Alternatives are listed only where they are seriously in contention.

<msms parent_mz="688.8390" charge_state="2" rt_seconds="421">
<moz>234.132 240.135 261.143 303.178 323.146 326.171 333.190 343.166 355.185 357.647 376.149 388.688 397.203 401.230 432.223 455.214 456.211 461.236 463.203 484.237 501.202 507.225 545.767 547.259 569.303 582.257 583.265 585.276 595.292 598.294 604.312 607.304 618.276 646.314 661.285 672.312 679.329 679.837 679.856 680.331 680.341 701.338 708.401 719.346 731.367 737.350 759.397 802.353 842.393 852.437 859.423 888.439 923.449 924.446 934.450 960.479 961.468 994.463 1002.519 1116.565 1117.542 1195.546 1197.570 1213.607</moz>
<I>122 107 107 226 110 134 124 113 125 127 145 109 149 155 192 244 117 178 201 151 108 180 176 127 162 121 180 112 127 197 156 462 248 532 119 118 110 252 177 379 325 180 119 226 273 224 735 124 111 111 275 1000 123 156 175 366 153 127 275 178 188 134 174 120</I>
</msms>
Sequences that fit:
#1 YPDIEIVDEQR, probability 0.99
Modifications: none
Chemical formula: C60H93N15O22
Calculated monoisotopic mass: 1375.6620 Da
Precursor error: +1.1 ppm
Explained intensity: 44%
Bonds covered: 8 of 10
Organism: Acetivibrio thermocellus
Annotated peaks:
y2 303.178
int(PDI) 326.171
b3 376.149
y3 432.223
int(PDIE) 455.214
y10-H2O^2 598.294
y10^2 607.304
b5 618.276
y5 646.314
p-H2O^2 679.837
p-NH3^2 680.331
p-H2O^2 M+1 680.341
b6 731.367
y6 759.397
y7 888.439
y9 1116.565
y10 1213.607

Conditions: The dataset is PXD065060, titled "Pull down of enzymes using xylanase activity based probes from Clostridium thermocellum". Organism of origin: Acetivibrio thermocellus DSM 2360. Experimental condition: strain: DSM 2360; material: secretome; medium: MTC medium with cellobiose. Enzyme: trypsin. Analysis was carried out on timsTOF HT.